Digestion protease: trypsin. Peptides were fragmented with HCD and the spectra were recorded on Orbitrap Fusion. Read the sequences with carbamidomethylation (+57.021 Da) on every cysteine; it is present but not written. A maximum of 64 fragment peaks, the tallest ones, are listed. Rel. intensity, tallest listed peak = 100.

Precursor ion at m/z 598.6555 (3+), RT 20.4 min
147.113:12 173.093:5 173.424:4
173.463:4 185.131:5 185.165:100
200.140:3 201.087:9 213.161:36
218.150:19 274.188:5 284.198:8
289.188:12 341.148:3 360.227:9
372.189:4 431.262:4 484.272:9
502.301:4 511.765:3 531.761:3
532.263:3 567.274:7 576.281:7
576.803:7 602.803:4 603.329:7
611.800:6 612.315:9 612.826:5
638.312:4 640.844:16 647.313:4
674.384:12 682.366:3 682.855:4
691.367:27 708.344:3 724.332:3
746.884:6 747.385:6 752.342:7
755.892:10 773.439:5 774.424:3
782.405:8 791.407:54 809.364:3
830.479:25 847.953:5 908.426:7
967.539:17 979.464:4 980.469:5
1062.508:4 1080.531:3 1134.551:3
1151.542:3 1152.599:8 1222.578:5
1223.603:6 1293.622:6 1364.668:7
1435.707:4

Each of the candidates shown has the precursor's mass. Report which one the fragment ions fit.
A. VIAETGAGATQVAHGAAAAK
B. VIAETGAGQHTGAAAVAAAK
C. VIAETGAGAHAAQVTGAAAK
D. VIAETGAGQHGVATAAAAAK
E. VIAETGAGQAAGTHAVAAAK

Choose D, VIAETGAGQHGVATAAAAAK. Matches (b and y ions) = 14 for A, 16 for B, 13 for C, 19 for D and 15 for E.

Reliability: 0.99
Interpreted peaks:
147.113,y1
173.093,int(AT)
185.165,a2
200.140,y2-18
201.087,int(AE)
213.161,b2
218.150,y2
284.198,b3
289.188,y3
360.227,y4
431.262,y5
484.272,y11^2+
502.301,y6
576.803,y13^2+
603.329,y14-18^2+
638.312,b14-17^2+
640.844,y15^2+
674.384,y8
682.366,y16-18^2+
682.855,y16-17^2+
691.367,y16^2+
746.884,y17-18^2+
747.385,y17-17^2+
755.892,y17^2+
782.405,y18-18^2+
791.407,y18^2+
830.479,y10
847.953,y19^2+
967.539,y11
1152.599,y13